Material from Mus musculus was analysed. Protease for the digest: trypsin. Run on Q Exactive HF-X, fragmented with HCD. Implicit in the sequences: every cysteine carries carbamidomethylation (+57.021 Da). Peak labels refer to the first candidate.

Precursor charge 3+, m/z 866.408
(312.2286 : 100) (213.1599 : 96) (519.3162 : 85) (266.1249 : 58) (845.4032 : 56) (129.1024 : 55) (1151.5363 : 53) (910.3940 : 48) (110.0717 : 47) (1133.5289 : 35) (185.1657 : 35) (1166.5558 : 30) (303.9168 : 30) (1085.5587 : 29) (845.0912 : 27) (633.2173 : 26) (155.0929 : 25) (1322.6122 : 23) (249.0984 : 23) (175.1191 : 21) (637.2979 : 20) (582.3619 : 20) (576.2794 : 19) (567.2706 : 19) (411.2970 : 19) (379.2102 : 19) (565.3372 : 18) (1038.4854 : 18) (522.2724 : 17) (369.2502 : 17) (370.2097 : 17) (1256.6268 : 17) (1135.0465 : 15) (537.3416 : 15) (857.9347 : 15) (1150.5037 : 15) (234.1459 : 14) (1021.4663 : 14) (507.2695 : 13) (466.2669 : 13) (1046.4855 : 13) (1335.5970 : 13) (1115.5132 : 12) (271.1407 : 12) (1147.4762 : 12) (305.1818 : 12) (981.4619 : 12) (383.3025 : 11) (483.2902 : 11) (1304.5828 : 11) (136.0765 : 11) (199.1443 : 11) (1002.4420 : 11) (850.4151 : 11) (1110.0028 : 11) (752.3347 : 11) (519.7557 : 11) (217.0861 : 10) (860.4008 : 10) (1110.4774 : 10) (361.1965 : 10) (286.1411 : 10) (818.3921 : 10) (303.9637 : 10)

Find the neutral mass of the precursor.
2596.202 Da, from (m/z − 1.00728) × 3.

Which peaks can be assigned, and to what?
175.12 y1
522.27 y4
637.30 y5
752.33 y6
910.39 y8
1038.49 y9
519.76 y9^2
576.28 y10^2
1002.44 y17^2
1110.00 y19^2
1166.56 y20^2
266.12 b2
379.21 b3
507.27 b4
1147.48 b9
1021.47 y9-17
249.10 b2-17
361.20 b3-18
860.40 prec-18^3
370.21 internal-QIQ
110.07 H immonium
136.08 Y immonium

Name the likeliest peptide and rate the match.
HQIQSYTCEIDALKGTN[+0.9840]DSLM[+15.9949]R
Est. probability: 98%

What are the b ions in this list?
b2, b3, b4 and b9.

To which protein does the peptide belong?
Desmin (Des, P31001), residues 325 to 346.